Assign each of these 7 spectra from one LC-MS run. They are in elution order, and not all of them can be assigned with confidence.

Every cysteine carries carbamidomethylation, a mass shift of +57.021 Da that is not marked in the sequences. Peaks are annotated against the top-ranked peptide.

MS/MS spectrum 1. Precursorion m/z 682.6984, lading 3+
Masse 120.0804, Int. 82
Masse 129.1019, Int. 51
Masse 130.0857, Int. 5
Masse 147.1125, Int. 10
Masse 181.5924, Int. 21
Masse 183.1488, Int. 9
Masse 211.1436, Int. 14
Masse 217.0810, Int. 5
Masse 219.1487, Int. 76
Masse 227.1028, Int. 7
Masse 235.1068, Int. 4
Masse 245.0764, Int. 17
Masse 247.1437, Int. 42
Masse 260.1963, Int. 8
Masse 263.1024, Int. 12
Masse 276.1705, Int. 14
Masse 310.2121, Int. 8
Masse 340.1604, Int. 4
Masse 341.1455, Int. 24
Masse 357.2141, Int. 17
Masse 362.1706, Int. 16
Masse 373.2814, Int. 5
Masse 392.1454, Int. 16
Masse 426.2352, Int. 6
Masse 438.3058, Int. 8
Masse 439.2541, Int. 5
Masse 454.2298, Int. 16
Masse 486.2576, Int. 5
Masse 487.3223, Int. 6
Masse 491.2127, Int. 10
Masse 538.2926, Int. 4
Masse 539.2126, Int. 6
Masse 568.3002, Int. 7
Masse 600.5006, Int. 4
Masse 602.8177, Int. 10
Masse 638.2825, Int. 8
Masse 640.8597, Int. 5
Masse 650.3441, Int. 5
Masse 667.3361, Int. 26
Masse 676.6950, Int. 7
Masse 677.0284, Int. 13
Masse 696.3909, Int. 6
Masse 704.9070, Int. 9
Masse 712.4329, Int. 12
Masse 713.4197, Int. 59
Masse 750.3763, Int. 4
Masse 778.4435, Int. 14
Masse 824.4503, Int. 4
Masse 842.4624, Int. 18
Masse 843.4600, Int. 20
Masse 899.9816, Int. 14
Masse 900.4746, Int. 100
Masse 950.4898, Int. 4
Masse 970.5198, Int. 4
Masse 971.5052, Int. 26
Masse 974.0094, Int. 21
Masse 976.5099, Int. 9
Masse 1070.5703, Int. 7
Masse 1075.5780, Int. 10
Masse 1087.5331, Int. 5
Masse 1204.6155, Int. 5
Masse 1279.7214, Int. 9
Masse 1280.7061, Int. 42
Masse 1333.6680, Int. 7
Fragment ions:
147.1125	y1
260.1963	y2
373.2814	y3
487.3223	y4
712.4329	y6
970.5198	y8
1279.7214	y11
842.4624	y14++
899.9816	y15++
247.1437	b2
362.1706	b3
491.2127	b4
638.2825	b5
976.5099	b8
1075.5780	b9
538.2926	b9++
1204.6155	b10
602.8177	b10++
1333.6680	b11
667.3361	b11++
129.1019	y1-H2O
130.0857	y1-NH3
824.4503	y7-NH3
219.1487	a2
676.6950	p-NH3+++
310.2121	internal PLV
340.1604	internal PQN
392.1454	internal FDE
438.3058	internal KPLV
439.2541	internal PLVE
539.2126	internal FDEF
568.3002	internal PLVEE
120.0804	Imm-F
677.0284	p-NH3+++ 13C
Putative peptide: VFDEFKPLVEEPQNLIK isolated at M+1 (90%)
Theoretical neutral mass: 2044.0881 Da

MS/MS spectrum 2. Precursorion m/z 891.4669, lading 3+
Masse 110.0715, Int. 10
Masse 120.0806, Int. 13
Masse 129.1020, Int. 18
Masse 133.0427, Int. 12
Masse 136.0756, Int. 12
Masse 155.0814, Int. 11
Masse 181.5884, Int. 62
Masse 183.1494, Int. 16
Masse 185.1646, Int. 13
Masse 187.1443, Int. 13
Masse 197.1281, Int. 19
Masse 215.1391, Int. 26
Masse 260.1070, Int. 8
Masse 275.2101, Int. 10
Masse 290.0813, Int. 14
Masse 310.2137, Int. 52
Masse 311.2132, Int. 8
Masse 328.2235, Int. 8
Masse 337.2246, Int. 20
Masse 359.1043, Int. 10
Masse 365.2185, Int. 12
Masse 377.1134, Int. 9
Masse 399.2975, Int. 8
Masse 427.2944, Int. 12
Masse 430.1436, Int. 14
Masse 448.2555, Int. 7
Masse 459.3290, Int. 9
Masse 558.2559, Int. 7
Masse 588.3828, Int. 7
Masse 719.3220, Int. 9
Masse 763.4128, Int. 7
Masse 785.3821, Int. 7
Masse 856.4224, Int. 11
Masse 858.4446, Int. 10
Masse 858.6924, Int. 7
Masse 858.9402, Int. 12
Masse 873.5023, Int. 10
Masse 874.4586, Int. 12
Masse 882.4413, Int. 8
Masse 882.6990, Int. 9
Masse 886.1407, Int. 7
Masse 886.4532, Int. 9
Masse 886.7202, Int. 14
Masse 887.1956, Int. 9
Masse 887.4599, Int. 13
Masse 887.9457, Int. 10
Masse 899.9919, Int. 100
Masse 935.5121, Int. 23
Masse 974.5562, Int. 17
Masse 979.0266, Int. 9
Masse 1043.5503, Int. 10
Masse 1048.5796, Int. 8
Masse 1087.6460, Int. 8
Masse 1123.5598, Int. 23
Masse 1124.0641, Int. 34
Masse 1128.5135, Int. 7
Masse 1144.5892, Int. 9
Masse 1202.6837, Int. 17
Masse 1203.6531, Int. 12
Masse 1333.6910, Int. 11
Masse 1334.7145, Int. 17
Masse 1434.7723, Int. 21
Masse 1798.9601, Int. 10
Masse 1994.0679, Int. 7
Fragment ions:
275.2101	y2
459.3290	y4
588.3828	y5
873.5023	y8
974.5562	y9
1087.6460	y10
1202.6837	y11
1333.6910	y12
1434.7723	y13
1798.9601	y17
899.9919	y17++
935.5121	y18++
979.0266	y19++
1043.5503	y20++
1123.5598	y21++
215.1391	b2
328.2235	b3
427.2944	b4
129.1020	y1-H2O
197.1281	b2-H2O
310.2137	b3-H2O
785.3821	b7-H2O
856.4224	b8-H2O
187.1443	a2
399.2975	a4
155.0814	internal PG
260.1070	internal VC
290.0813	internal CE
359.1043	internal CES-H2O
365.2185	internal PGPI
377.1134	internal CES
133.0427	Imm-C(cam)
1124.0641	y21++ 13C
Putative peptide: LTLVCESAPGPITMDLTGDLEALKK (99%)
Theoretical neutral mass: 2671.3812 Da | Mass error: -0.9 ppm | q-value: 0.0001 | Organism: Homo sapiens

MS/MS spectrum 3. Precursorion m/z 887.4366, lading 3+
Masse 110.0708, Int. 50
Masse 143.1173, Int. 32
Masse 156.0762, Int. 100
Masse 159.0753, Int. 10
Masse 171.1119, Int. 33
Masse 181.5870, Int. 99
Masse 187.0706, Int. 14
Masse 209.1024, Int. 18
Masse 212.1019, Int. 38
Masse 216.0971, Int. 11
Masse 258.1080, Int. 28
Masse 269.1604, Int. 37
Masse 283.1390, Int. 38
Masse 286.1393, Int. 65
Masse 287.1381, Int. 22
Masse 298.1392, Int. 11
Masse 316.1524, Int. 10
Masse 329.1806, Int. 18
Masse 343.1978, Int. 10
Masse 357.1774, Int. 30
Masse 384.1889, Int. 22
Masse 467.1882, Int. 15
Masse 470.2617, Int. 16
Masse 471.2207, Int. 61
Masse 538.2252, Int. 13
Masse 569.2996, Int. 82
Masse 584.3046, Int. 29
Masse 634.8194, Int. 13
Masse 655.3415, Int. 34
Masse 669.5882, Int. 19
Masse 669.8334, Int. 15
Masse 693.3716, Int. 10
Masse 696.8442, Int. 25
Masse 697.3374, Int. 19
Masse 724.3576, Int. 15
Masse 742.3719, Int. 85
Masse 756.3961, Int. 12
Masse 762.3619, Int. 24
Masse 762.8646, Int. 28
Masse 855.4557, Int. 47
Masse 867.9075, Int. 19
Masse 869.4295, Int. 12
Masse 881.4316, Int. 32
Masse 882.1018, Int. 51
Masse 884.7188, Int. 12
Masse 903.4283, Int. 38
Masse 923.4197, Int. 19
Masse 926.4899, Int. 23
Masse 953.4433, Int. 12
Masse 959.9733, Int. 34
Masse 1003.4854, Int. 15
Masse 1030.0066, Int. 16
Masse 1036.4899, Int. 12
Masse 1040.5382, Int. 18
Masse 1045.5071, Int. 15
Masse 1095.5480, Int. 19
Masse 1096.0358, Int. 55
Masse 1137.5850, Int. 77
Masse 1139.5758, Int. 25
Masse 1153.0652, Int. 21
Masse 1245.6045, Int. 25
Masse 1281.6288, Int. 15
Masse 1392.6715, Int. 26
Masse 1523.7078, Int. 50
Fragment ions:
855.4557	y7
926.4899	y8
1245.6045	y23++
171.1119	b2
867.9075	b17++
903.4283	b18++
1030.0066	y18-NH3++
143.1173	a2
881.4316	p-H2O+++
110.0708	Imm-H
Putative peptide: GLNGGVSQVANEM[Oxidation]NHLPAHSQSLQR (60%)

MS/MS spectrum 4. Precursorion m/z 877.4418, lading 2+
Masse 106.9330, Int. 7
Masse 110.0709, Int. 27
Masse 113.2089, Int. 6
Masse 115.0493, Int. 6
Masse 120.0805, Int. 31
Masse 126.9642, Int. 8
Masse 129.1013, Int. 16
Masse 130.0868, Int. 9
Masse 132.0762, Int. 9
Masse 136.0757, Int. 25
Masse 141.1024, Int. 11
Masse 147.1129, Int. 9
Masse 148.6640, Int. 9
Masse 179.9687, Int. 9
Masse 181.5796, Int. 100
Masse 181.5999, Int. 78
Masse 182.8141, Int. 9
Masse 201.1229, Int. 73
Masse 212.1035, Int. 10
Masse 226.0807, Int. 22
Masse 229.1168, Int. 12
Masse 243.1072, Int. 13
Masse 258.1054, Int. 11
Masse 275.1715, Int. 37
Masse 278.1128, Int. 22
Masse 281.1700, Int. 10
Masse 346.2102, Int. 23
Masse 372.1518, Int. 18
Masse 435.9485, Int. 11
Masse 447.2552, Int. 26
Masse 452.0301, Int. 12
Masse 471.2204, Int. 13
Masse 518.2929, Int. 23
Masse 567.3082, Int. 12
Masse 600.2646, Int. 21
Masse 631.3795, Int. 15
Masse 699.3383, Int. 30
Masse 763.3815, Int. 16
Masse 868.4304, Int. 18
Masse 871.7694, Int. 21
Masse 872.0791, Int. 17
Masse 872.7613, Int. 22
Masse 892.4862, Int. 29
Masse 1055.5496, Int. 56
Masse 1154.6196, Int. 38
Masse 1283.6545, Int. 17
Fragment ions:
147.1129	y1
275.1715	y3
346.2102	y4
447.2552	y5
518.2929	y6
631.3795	y7
892.4862	y9
1055.5496	y10
1154.6196	y11
1283.6545	y12
763.3815	y14++
229.1168	b2
471.2204	b4
600.2646	b5
699.3383	b6
129.1013	y1-H2O
130.0868	y1-NH3
201.1229	a2
868.4304	p-H2O++
243.1072	internal NQ
278.1128	internal YN
372.1518	internal NQE
120.0805	Imm-F
136.0757	Imm-Y
Putative peptide: DINQEVYNFLATAGAK (99%)
Theoretical neutral mass: 1752.8683 Da | Mass error: +0.4 ppm | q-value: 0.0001 | Organism: Homo sapiens

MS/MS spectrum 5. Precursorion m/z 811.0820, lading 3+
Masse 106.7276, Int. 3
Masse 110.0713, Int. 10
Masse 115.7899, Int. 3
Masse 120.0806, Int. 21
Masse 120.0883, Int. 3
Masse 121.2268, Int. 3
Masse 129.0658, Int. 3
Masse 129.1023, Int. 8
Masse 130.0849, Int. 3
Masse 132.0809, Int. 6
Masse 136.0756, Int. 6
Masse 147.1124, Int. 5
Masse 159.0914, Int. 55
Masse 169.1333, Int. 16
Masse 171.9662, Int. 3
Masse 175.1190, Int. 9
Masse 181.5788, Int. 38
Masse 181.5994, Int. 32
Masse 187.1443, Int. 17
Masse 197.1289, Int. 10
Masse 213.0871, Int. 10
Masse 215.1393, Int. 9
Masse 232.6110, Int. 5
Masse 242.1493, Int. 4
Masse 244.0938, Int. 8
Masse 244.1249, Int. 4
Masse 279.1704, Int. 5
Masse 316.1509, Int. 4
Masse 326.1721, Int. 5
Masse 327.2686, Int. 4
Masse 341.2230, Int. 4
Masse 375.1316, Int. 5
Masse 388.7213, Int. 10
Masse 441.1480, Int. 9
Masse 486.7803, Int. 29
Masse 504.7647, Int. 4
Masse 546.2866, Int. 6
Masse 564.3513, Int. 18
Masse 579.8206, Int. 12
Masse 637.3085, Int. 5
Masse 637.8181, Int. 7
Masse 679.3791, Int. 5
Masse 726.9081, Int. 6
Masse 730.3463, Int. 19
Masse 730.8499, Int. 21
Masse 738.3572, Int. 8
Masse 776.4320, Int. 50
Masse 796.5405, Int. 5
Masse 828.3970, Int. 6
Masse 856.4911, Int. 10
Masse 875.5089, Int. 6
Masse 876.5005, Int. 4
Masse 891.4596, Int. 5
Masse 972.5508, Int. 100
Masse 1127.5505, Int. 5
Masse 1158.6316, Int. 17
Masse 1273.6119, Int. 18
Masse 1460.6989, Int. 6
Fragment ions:
175.1190	y1
564.3513	y4
679.3791	y5
776.4320	y6
388.7213	y6++
972.5508	y8
486.7803	y8++
1158.6316	y9
579.8206	y9++
215.1393	b2
1273.6119	b11
197.1289	b2-H2O
1127.5505	b10-H2O
187.1443	a2
213.0871	internal PD
242.1493	internal LQ
244.0938	internal DQ
326.1721	internal PDI
375.1316	internal DQM
136.0756	Imm-Y
159.0914	Imm-W
Putative peptide: TIDQMLNSELQWPVPDIYLR (90%)
Theoretical neutral mass: 2430.2253 Da | Mass error: -0.5 ppm | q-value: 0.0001 | Organism: Homo sapiens

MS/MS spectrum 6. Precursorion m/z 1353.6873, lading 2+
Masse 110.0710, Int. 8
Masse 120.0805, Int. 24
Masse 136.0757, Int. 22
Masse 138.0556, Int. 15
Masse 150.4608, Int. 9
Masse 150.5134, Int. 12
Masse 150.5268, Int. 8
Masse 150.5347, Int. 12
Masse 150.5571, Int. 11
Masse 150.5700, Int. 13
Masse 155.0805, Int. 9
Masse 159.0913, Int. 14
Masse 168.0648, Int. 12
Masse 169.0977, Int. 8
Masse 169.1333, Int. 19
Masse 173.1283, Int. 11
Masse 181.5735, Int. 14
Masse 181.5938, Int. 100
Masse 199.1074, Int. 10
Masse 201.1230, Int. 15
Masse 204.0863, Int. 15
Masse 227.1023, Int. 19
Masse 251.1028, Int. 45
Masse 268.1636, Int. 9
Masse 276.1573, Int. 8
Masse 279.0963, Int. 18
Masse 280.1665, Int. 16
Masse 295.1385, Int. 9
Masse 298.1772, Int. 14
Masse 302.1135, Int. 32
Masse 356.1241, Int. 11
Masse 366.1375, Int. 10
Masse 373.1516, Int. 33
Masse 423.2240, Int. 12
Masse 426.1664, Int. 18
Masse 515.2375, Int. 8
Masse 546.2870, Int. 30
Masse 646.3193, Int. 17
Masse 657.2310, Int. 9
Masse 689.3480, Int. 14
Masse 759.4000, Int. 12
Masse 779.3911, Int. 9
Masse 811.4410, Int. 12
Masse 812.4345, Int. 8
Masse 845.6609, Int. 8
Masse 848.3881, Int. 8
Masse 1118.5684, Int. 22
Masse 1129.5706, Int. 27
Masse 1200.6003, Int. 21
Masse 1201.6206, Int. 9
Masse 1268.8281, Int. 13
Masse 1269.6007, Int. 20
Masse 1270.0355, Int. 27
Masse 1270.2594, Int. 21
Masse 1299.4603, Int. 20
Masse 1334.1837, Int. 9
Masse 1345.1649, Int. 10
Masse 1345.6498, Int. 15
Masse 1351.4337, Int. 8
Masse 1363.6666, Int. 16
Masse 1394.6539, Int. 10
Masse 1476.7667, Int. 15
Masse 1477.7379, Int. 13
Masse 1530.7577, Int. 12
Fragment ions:
276.1573	y2
689.3480	y7
1129.5706	y11
1200.6003	y12
1363.6666	y13
1476.7667	y14
302.1135	b2
373.1516	b3
1345.6498	y13-H2O
1345.1649	p-NH3++
268.1636	internal AVP
136.0757	Imm-Y
159.0913	Imm-W
Putative peptide: WDAVPGASGYLILYAPLTEGLAGDEK (90%)
Theoretical neutral mass: 2705.3588 Da | Mass error: +0.4 ppm | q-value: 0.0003 | Organism: Homo sapiens

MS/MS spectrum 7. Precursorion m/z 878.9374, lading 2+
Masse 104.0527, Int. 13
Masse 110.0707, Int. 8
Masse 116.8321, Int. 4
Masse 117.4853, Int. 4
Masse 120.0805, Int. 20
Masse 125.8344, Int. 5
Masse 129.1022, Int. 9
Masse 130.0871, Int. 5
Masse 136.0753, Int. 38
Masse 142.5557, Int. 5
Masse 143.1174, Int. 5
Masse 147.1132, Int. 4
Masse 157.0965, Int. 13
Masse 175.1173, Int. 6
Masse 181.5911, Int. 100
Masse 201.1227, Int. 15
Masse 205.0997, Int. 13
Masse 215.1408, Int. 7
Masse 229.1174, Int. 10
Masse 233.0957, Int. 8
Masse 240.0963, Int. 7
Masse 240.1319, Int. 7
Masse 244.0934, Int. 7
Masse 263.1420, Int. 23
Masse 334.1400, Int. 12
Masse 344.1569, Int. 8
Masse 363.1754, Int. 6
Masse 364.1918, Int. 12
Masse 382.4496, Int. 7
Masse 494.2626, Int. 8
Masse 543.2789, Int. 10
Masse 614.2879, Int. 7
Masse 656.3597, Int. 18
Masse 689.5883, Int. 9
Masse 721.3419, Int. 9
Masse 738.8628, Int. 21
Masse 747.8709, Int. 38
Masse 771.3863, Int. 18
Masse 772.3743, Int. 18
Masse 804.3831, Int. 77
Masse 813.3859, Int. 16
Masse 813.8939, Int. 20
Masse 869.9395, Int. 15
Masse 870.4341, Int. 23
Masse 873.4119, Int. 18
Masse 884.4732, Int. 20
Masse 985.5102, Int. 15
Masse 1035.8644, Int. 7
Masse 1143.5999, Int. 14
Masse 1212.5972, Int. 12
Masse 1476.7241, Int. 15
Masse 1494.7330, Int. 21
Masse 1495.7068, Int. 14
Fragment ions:
263.1420	y2
364.1918	y3
614.2879	y5
873.4119	y8
543.2789	b6
656.3597	b7
771.3863	b8
884.4732	b9
985.5102	b10
1143.5999	b12
1494.7330	b15
1212.5972	b13-H2O
1476.7241	b15-H2O
143.1174	a2
869.9395	p-H2O++
870.4341	p-NH3++
104.0527	Imm-M
136.0753	Imm-Y
Putative peptide: LGISGDIDLTSASYTMI (99%)
Theoretical neutral mass: 1755.8601 Da | Mass error: +0.1 ppm | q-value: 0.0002 | Organism: Homo sapiens

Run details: The specimen is from Homo sapiens. The sample: material: sural nerve tissue, fresh frozen; extract: RIPA buffer, Bullet Blender. Digest: trypsin. Instrument: Orbitrap Eclipse, HCD.